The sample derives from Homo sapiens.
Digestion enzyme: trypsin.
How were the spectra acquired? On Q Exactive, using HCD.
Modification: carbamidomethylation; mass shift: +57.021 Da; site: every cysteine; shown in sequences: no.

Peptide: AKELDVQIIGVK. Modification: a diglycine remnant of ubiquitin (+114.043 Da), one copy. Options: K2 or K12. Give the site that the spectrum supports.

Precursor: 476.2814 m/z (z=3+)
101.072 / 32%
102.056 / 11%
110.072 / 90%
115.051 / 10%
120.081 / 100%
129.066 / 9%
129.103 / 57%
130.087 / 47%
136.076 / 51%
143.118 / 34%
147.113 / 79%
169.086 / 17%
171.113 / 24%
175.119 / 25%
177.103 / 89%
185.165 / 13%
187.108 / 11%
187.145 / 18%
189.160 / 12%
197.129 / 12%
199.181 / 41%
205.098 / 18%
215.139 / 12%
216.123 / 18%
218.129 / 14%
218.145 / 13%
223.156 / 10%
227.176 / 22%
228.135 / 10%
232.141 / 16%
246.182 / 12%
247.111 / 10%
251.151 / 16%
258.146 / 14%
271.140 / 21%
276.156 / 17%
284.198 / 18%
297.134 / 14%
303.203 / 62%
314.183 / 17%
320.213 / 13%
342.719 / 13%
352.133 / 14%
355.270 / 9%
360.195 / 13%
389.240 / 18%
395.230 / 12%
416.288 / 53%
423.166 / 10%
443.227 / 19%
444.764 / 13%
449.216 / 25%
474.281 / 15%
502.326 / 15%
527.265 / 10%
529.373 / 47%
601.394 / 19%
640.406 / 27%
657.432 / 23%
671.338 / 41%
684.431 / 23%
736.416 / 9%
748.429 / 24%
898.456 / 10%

The site of modification is K2; the peptide is AK[GG]ELDVQIIGVK. When tested against y1 at 147.113, y3 at 303.203 and y4 at 416.288, the placement at K2 holds and the placement at K12 does not.

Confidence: almost certain
Annotation:
147.113 y1
246.182 y2
303.203 y3
416.288 y4
529.373 y5
657.432 y6
314.183 b2
443.227 b3
671.338 b5
129.103 y1-H2O
130.087 y1-NH3
640.406 y6-NH3
284.198 int. IIG
101.072 Imm-Q
102.056 Imm-E